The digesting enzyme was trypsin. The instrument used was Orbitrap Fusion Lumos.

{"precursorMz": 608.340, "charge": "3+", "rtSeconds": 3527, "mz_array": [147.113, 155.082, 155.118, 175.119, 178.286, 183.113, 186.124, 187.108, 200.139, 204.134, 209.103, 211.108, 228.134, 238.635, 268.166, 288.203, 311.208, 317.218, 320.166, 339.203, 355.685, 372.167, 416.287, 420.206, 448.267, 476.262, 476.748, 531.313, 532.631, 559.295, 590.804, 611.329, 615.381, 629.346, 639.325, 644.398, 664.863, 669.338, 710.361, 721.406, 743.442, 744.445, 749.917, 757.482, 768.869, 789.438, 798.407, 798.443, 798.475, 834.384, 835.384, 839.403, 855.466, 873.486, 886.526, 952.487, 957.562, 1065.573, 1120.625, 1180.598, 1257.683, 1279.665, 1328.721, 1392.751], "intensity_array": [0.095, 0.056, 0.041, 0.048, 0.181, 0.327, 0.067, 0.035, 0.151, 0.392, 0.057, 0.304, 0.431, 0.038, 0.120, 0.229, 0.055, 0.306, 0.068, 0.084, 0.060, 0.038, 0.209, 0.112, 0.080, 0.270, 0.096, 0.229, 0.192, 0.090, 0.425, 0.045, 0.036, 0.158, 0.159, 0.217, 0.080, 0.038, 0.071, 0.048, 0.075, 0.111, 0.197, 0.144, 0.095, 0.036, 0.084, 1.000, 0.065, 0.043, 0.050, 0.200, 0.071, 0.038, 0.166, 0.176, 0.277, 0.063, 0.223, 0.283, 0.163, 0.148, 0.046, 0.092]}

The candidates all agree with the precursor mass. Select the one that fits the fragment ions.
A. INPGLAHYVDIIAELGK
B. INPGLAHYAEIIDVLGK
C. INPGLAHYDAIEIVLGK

Best fit: B
How many b and y ions does each candidate match? 14 for A, 19 for B and 15 for C.

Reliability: 99%
Interpreted peaks: 147.11 = y1; 204.13 = y2; 317.22 = y3; 416.29 = y4; 531.31 = y5; 644.40 = y6; 757.48 = y7; 886.53 = y8; 957.56 = y9; 1120.63 = y10; 1257.68 = y11; 629.35 = y11++; 1328.72 = y12; 664.86 = y12++; 721.41 = y13++; 749.92 = y14++; 798.44 = y15++; 532.63 = y15+++; 855.47 = y16++; 228.13 = b2; 186.12 = y2-H2O; 187.11 = y2-NH3; 789.44 = y15-H2O++; 211.11 = b2-NH3; 200.14 = a2; 155.08 = int PG; 209.10 = int AH; 268.17 = int PGL; 339.20 = int PGLA; 372.17 = int AHY; 476.26 = int PGLAH; 639.33 = int PGLAHY